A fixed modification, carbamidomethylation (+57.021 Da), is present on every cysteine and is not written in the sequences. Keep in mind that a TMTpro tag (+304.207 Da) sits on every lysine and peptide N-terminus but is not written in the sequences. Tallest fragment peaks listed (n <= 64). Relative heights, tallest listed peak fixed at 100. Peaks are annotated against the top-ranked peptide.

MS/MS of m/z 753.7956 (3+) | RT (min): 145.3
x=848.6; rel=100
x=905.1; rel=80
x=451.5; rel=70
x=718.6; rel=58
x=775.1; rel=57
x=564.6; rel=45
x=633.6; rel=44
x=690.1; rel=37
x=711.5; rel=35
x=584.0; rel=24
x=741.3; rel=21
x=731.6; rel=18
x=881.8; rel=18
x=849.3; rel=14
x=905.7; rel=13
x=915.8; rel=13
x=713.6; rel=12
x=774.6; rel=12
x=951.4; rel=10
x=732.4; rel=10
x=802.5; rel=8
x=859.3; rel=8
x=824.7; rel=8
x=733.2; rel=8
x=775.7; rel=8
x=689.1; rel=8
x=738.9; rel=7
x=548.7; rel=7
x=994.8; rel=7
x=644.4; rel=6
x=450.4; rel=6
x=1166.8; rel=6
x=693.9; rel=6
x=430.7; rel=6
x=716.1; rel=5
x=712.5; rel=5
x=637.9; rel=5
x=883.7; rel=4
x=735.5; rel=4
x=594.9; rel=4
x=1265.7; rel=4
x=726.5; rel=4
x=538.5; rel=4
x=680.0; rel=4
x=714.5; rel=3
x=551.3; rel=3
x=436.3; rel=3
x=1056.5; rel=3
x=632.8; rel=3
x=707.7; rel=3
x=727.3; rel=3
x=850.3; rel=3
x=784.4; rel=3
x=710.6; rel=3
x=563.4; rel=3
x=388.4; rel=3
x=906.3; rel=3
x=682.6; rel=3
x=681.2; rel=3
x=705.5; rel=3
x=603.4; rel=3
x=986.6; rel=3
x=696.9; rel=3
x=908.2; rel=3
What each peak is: 848.6 -> b14²⁺; 905.1 -> b15²⁺; 451.5 -> y1; 718.6 -> b12²⁺; 775.1 -> b13²⁺; 564.6 -> y2; 633.6 -> b10²⁺; 690.1 -> b11²⁺; 711.5 -> y3; 584.0 -> b9²⁺; 731.6 -> b4; 881.8 -> y5; 713.6 -> b4-H2O; 824.7 -> y4; 548.7 -> b8²⁺; 994.8 -> y6; 1166.8 -> b9; 712.5 -> y3 iso1; 1265.7 -> b10; 603.4 -> b3
Putative IDs:
#1 AVQQPD[-18.0106]GLAVLGIFLK	probable
Modifications: dehydration on D6
Bonds covered: 10 of 15
Precursor neutral mass: 2258.365 Da
Order taken from the database: A1-Q3, P5-L8

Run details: In terms of species, the sample is from Mus musculus. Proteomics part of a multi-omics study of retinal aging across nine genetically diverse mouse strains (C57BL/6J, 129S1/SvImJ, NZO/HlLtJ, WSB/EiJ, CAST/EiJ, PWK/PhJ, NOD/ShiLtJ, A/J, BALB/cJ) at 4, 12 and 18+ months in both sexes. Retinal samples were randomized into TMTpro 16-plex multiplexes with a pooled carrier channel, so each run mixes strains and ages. Experimental condition: material: retina; mixed conditions: nine mouse strains at 4, 12 and 18 months, both sexes, plus pooled carrier channel. Protease: trypsin. Measured on Orbitrap Eclipse (CID). Fragment masses are of low resolution, good to about 0.5 m/z.